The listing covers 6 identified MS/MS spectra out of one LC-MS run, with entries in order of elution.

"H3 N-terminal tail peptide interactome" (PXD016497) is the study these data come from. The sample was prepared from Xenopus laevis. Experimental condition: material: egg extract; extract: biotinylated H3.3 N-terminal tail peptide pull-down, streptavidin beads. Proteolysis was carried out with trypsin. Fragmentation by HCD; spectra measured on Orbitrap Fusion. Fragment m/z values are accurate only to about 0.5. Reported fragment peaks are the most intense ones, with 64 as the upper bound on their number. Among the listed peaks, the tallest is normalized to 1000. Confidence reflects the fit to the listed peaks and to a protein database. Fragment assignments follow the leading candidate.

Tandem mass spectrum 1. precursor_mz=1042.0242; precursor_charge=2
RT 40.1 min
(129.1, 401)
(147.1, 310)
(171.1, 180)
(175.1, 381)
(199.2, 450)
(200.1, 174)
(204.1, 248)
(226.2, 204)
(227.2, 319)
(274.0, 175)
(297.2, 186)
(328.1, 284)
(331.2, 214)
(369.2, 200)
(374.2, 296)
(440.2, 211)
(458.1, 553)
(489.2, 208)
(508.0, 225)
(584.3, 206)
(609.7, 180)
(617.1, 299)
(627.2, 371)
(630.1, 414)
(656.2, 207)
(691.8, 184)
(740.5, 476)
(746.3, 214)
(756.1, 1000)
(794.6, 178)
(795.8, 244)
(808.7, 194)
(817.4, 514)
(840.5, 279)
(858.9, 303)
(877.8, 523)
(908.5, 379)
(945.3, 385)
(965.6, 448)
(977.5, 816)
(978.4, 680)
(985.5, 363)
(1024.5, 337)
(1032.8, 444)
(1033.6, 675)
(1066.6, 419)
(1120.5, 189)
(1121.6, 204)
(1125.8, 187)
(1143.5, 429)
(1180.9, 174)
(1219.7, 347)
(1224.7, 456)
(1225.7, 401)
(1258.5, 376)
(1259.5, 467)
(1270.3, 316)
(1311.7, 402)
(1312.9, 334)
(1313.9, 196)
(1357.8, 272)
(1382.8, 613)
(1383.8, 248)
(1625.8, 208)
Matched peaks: 175.1 [y1 +R]; 740.5 [y7]; 908.5 [y9 +PA]; 965.6 [y10 +G]; 1066.6 [y11 +T]; 584.3 [y12(2+) +T]; 1224.7 [y13 +G]; 1311.7 [y14 +S]; 656.2 [y14(2+)]; 1382.8 [y15 +A]; 691.8 [y15(2+)]; 756.1 [y17(2+) +GA]; 1625.8 [y18 +D]; 877.8 [y20(2+) +GA]; 985.5 [y22(2+) +ES]; 458.1 [b5]; 630.1 [b7 +DG]; 369.2 [b4-18]; 440.2 [b5-18]; 1032.8 [prec-18(2+)]; 1225.7 [y13 13C]; 1312.9 [y14 13C]; 1383.8 [y15 13C]
Peptide candidates:
1) [+42.0106]-AESGADGAASGTTGPAPGKGLIR (99%)
Chemical formula: C86H143N27O33

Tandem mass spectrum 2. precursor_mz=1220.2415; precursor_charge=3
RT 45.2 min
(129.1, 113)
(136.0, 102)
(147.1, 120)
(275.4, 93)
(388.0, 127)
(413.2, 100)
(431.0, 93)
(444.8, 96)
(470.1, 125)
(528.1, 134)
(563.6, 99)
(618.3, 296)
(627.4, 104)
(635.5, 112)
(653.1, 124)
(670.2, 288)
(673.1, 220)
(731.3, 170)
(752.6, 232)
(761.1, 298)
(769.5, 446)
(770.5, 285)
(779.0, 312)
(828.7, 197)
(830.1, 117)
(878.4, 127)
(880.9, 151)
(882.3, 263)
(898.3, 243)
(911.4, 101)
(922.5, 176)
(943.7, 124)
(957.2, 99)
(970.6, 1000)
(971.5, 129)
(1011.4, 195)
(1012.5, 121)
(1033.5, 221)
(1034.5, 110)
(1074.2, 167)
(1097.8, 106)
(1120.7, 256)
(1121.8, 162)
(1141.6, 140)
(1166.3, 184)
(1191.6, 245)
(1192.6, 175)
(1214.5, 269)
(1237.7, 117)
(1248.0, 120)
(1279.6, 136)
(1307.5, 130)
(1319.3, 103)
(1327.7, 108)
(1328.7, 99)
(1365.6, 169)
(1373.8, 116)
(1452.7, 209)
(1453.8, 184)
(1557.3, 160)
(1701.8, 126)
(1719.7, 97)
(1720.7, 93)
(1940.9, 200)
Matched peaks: 147.1 [y1 +K]; 618.3 [y5]; 731.3 [y6 +I]; 1033.5 [y9 +STN]; 1191.6 [y11 +AS]; 1365.6 [y13 +SS]; 1452.7 [y14 +S]; 878.4 [y17(2+) +TTT]; 970.6 [y19(2+) +PS]; 670.2 [b5]; 769.5 [b6 +V]; 898.3 [b7 +E]; 1011.4 [b8 +L]; 779.0 [b13(2+)]; 1719.7 [b14 +Y]; 1701.8 [y31(2+) or b14-18]; 136.0 [imm. Y]; 770.5 [b6 13C]; 1012.5 [b8 13C]; 1034.5 [y9 13C]; 1192.6 [y11 13C]; 1453.8 [y14 13C]; 1720.7 [b14 13C]
Peptide candidates:
1) EQFQHVELDSNQTYPSTTTSSSASSTNIDDLKK (99%)
Chemical formula: C153H240N42O62

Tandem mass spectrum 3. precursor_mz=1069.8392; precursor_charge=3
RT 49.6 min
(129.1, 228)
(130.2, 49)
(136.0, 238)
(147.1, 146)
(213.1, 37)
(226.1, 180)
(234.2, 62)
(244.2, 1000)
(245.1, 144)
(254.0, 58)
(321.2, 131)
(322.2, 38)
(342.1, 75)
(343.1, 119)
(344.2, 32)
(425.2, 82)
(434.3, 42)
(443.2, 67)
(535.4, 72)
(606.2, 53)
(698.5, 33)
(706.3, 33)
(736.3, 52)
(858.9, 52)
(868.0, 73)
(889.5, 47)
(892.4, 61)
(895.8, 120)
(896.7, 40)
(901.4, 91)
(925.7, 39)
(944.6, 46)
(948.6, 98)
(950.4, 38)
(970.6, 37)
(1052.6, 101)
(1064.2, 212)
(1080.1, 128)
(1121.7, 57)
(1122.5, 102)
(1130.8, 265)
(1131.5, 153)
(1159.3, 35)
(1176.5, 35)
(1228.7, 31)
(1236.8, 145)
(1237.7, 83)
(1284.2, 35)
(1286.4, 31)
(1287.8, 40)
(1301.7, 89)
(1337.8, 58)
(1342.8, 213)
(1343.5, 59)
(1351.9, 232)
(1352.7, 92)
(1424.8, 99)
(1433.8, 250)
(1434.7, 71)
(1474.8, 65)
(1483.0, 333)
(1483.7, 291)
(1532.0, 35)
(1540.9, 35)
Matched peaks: 147.1 [y1 +K]; 606.2 [y6]; 1337.8 [y13]; 1122.5 [y21(2+)]; 1424.8 [b12]; 1301.7 [b23(2+)]; 1351.9 [b24(2+) +T]; 901.4 [y9-18]; 970.6 [b17-18(2+)]; 129.1 [a1 or y1-18]; 226.1 [b2-18 or y2-18]; 244.2 [y2 or b2]; 1483.0 [y27(2+) or b27(2+)]; 1064.2 [prec-18(3+)]; 136.0 [imm. Y]
Peptide candidates:
1) RSFYPISLSPIYEDDSSSEDILSTCASPK (90%)
Chemical formula: C140H215N33O51S

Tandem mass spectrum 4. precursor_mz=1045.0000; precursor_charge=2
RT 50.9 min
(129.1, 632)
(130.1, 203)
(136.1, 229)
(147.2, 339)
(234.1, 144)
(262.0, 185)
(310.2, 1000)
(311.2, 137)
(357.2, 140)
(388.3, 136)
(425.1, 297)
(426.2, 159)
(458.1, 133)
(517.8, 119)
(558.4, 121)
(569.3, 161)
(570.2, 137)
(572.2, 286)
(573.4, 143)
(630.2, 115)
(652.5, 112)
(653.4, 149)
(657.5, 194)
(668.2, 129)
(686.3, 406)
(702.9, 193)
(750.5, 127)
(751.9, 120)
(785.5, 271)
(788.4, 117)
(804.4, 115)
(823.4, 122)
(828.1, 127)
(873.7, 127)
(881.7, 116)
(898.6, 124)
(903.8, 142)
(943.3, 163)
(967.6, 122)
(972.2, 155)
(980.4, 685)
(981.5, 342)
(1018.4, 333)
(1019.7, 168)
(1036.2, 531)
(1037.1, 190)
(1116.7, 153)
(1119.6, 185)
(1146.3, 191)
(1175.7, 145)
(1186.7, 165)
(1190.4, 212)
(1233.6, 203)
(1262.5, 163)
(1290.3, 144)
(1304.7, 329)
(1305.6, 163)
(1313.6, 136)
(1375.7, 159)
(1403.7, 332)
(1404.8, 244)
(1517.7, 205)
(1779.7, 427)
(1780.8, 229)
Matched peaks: 147.2 [y1 +K]; 310.2 [y2 +Y]; 425.1 [y3 +D]; 572.2 [y4 +F]; 686.3 [y5 +N]; 785.5 [y6 +V]; 943.3 [y8 +SA]; 804.4 [b7]; 1018.4 [b9 +VD]; 1233.6 [b11 +QS]; 1304.7 [b12 +A]; 1403.7 [b13 +V]; 1517.7 [b14 +N]; 1779.7 [b16 +FD]; 129.1 [y1-18]; 668.2 [y5-18]; 630.2 [b6-18]; 1036.2 [prec-18(2+)]; 136.1 [imm. Y]; 573.4 [y4 13C]; 1305.6 [b12 13C]; 1404.8 [b13 13C]; 1780.8 [b16 13C]
Peptide candidates:
1) FGVQTDRVDQSAVNFDYK (99%)
Chemical formula: C92H137N25O31

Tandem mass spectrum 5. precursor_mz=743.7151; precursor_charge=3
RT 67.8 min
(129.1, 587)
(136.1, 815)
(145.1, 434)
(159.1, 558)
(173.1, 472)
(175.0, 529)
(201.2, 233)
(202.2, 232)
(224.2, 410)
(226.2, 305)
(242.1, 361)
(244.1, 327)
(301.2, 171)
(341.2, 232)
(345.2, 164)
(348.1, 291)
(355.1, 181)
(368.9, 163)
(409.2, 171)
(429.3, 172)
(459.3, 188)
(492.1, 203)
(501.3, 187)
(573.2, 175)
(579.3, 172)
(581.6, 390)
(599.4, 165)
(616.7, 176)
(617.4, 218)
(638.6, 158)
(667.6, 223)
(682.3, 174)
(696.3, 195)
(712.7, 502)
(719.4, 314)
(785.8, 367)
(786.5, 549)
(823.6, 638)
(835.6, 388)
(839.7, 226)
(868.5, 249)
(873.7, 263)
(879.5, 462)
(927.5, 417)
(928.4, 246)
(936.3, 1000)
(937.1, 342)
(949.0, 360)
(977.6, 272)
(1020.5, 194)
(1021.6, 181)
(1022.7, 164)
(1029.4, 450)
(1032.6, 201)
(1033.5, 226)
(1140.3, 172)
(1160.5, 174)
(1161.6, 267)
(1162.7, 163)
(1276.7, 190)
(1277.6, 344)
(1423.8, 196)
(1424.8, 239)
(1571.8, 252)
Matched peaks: 175.0 [y1 +R]; 345.2 [y3 +AV]; 492.1 [y4 +F]; 719.4 [y6 +QV]; 1032.6 [y9 +ANK]; 1161.6 [y10 +E]; 581.6 [y10(2+)]; 1276.7 [y11 +D]; 1423.8 [y12 +F]; 712.7 [y12(2+)]; 785.8 [y13(2+) +F]; 835.6 [y14(2+) +V]; 936.3 [y16(2+) +NS]; 1029.4 [y18(2+) +SV]; 173.1 [b2 +AT]; 599.4 [b11(2+)]; 242.1 [b3-18]; 341.2 [b4-18]; 145.1 [a2]; 573.2 [y5-18 or y10-17(2+)]; 1162.7 [y10 13C]
Peptide candidates:
1) ATSVNSVFFDEANKQVFAVR (99%)
Chemical formula: C100H153N27O31

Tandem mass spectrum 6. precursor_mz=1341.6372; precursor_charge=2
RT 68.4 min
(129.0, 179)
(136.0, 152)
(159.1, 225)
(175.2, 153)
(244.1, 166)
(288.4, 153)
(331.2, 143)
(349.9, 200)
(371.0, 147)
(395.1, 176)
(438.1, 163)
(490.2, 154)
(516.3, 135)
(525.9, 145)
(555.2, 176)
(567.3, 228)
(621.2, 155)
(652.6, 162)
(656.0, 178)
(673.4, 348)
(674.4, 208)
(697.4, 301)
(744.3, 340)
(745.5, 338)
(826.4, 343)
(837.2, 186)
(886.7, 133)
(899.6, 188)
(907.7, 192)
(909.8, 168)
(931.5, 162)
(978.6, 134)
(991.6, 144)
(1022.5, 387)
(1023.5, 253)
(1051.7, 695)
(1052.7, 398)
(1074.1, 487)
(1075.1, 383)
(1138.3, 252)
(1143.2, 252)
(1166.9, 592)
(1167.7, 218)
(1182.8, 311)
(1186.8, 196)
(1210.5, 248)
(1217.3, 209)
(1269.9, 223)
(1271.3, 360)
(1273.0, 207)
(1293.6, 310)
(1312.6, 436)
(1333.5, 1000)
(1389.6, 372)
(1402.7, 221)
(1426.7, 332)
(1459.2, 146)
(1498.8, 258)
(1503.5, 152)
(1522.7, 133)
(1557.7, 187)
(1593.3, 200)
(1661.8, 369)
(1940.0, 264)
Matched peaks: 175.2 [y1 +R]; 288.4 [y2 +I]; 826.4 [y7]; 1051.7 [y9 +PK]; 1182.8 [y10 +M]; 1426.7 [y12 +DE]; 1074.1 [y18(2+)]; 1166.9 [y19(2+) +W]; 673.4 [b5]; 744.3 [b6 +A]; 1022.5 [b8 +YD]; 1333.5 [prec-17(2+)]; 136.0 [imm. Y]; 159.1 [imm. W]; 1023.5 [b8 13C]; 1052.7 [y9 13C]
Peptide candidates:
1) SYVWHAYDYADEMPKPEQLAIR (99%)
Chemical formula: C123H176N30O36S